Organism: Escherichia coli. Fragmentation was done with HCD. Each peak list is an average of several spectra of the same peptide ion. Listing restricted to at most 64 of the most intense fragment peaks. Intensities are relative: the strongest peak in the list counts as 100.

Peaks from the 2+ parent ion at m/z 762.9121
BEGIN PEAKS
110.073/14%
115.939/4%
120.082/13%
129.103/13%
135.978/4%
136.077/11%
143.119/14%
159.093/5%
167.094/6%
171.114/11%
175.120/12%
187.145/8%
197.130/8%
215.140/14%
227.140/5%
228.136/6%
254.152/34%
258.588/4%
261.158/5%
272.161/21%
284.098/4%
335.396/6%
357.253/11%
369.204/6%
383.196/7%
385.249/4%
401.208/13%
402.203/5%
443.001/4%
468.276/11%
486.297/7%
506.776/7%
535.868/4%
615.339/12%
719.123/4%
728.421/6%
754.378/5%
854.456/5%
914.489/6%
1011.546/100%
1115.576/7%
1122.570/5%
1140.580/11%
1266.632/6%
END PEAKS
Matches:
  LTGLEPGELFVH[Carbamidomethyl]R, near certain
Intensity explained: 72%
Backbone bonds with an ion: 10 of 12
Protein: Carbonic anhydrase 2 (can, P61517)
Residues: 52-64
Stretches of unproven order: L1-T2, G7-E8
Peaks accounted for: 1011.546: y8; 254.152: b3-H2O; 272.161: b3; 110.073: H immonium; 215.140: b2; 143.119: GL-CO internal; 120.082: F immonium; 401.208: TGLE internal; 175.120: y1; 615.339: y4; 1140.580: y9; 357.253: a4; 468.276: y3; 171.114: GL internal; 197.130: b2-H2O; 187.145: a2; 369.204: y2; 914.489: y7; 728.421: y5; 1122.570: y9-H2O; 261.158: LF internal; 385.249: b4